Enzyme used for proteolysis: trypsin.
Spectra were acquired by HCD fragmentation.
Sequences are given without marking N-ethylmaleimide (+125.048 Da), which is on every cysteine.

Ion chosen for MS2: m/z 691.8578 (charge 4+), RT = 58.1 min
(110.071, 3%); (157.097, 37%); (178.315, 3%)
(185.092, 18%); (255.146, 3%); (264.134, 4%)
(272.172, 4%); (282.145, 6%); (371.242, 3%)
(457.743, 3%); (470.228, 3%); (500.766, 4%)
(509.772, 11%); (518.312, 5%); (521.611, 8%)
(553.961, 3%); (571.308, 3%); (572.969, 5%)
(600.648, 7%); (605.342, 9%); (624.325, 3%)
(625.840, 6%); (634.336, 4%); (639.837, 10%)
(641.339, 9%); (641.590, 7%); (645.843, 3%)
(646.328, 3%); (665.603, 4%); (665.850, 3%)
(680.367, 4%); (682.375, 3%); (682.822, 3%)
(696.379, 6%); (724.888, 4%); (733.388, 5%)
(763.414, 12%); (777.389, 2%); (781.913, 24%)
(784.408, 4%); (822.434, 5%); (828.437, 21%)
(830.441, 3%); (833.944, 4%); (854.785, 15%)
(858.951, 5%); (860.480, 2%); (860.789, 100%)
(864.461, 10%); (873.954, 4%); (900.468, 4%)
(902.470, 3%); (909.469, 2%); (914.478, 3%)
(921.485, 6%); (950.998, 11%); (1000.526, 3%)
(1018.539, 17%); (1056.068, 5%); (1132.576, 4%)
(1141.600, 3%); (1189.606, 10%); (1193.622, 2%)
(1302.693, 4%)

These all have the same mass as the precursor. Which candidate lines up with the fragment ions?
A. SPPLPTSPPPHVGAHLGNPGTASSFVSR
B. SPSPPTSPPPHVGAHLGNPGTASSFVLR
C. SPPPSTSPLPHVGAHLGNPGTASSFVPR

Answer: C

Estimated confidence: confident
Peak assignments: {"272.172": "y_2", "371.242": "y_3", "518.312": "y_4", "605.342": "y_5", "763.414": "y_7", "921.485": "y_9", "1018.539": "y_10", "509.772": "y_10^2+", "1132.576": "y_11", "1189.606": "y_12", "1302.693": "y_13", "784.408": "y_16^2+", "833.944": "y_17^2+", "902.470": "y_18^2+", "1056.068": "y_21^2+", "733.388": "y_22^3+", "1193.622": "y_24^2+", "828.437": "y_25^3+", "860.789": "y_26^3+", "645.843": "y_26^4+", "185.092": "b_2", "282.145": "b_3", "864.461": "b_9", "873.954": "b_18^2+", "950.998": "b_20^2+", "634.336": "b_20^3+", "255.146": "y_2-17", "1000.526": "y_10-18", "500.766": "y_10-18^2+", "1141.600": "y_23-17^2+", "264.134": "b_3-18", "157.097": "a_2", "470.228": "int PPSTS", "110.071": "immonium H"}